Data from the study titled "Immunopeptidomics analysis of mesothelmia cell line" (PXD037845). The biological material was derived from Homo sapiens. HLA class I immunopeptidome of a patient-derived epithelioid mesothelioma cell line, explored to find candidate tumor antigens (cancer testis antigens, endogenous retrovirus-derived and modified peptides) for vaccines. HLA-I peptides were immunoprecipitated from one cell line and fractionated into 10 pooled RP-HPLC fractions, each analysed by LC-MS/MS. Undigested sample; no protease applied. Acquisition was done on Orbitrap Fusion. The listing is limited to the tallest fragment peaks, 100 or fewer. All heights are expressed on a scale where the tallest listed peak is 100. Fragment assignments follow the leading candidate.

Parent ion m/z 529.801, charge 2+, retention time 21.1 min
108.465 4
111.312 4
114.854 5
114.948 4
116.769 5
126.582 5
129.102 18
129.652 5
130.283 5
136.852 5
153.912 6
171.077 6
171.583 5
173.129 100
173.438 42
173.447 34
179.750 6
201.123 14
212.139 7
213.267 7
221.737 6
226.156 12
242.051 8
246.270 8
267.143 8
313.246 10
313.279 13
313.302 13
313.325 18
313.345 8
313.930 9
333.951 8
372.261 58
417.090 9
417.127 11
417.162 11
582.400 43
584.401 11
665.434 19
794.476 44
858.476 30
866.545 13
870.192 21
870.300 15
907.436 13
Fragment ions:
372.261	y3+ +PKK
582.400	y5+ +PL
858.476	y7+ +EM(ox)
201.123	b2+ +TV
129.102	y1-H2O+
665.434	y6-CH4SO+
794.476	y7-CH4SO+
173.129	a2+
First choice: TVEM(ox)PLPKK
Reliability: 0.90
Other candidates: none found
Elemental formula: C47H83N11O14S | Calculated monoisotopic mass: 1057.5842 Da | Matched intensity: 46% | Backbone bonds with an ion: 3 of 8 | Protein match: Nucleoprotein TPR (TPR, P12270) | Position in protein: 1850-1858 | Species: Homo sapiens | Precursor neutral mass: 1057.587 Da | Order taken from the database: T1-V2, E3-M4, P5-L6, P7-K9